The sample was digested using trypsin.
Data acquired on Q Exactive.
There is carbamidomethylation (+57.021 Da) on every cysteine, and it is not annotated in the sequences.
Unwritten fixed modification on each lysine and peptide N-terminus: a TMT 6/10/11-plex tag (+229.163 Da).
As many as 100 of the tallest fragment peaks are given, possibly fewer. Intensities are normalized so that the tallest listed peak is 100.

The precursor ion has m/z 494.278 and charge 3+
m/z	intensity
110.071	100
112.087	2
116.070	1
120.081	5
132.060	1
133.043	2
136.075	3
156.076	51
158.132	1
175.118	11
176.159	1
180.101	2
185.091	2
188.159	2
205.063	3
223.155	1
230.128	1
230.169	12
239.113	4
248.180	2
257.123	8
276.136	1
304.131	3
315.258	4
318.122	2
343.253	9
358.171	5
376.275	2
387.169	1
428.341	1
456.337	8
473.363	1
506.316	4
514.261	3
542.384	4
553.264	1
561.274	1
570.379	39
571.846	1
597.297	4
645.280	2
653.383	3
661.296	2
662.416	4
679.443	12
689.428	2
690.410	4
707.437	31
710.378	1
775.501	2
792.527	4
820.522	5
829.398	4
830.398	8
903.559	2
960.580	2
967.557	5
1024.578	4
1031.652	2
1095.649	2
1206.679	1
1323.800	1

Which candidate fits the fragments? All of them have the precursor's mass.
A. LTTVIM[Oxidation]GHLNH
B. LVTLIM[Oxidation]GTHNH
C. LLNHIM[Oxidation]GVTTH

(C)

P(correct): 99%
Annotated peaks: 110.071 = imm. H; 156.076 = y1; 205.063 = internal-M[Oxidation]G; 230.169 = intact tag; 239.113 = y2-H2O; 257.123 = y2; 304.131 = internal-M[Oxidation]GV; 315.258 = a1; 343.253 = b1; 358.171 = y3; 428.341 = a2; 456.337 = b2; 514.261 = y5; 542.384 = a3; 561.274 = y10-NH3^2+; 570.379 = b3; 597.297 = y6-CH4SO; 661.296 = y6; 679.443 = a4; 689.428 = b4-H2O; 690.410 = b4-NH3; 707.437 = b4; 710.378 = y7-CH4SO; 792.527 = a5; 820.522 = b5; 903.559 = b6-CH4SO; 960.580 = b7-CH4SO; 967.557 = b6; 1024.578 = b7; 1206.679 = b9-H2O